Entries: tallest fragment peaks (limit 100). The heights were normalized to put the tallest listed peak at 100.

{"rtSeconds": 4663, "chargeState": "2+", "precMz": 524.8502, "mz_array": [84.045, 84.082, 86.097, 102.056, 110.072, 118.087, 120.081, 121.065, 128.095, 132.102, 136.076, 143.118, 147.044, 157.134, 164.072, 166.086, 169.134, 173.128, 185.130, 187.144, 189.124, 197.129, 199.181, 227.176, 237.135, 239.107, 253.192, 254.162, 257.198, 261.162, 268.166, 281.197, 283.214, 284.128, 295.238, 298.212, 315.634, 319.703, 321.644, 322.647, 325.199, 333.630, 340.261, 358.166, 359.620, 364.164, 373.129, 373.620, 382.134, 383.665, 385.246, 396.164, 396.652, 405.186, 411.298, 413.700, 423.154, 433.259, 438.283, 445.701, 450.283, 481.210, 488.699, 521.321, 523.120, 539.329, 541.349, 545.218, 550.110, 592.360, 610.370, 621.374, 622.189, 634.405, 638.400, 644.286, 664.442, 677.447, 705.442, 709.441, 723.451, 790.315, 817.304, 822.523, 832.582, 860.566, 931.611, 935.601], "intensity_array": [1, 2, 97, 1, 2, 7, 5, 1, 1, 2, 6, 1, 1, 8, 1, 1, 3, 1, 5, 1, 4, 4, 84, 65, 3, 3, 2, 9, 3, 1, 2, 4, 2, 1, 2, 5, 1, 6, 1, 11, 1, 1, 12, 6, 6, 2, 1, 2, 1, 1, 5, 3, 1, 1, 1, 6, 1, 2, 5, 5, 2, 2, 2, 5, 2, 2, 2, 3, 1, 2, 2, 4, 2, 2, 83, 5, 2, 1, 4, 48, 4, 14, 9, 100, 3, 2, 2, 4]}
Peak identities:
- 86.097: Imm-L/I
- 118.087: y1+
- 157.134: int(LA-CO)
- 169.134: int(PV-CO)
- 185.130: int(LA)
- 189.124: y2+
- 197.129: int(PV)
- 199.181: a2+
- 227.176: b2+
- 254.162: int(PR)
- 268.166: int(PVA)
- 298.212: int(LLA)
- 319.703: y6++
- 325.199: int(APR)
- 340.261: b3+
- 385.246: y4+
- 411.298: b4+
- 438.283: int(LAPR)
- 450.283: int(PRPV)
- 521.321: int(PRPVA)
- 541.349: y5+
- 621.374: y6-NH3+
- 638.400: y6+
- 709.441: y7+
- 822.523: y8+
- 832.582: a8+
- 860.566: b8+
- 931.611: b9+
- 935.601: y9+
Putative peptide: LLLAPRPVAV
Match confidence: 0.99
Modifications: none
Bonds covered: 8 of 9
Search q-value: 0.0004
Source protein: Cyclin-dependent kinase inhibitor 1C (CDKN1C, P49918)
Measured neutral mass: 1047.686 Da
Stretches of unproven order: P7-V8

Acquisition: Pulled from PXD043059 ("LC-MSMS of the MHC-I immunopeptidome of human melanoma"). Source species: Homo sapiens. The sample: extract: MHC class I immunoprecipitated peptides. Protease digestion: not performed. Note that the instrument was orbitrap.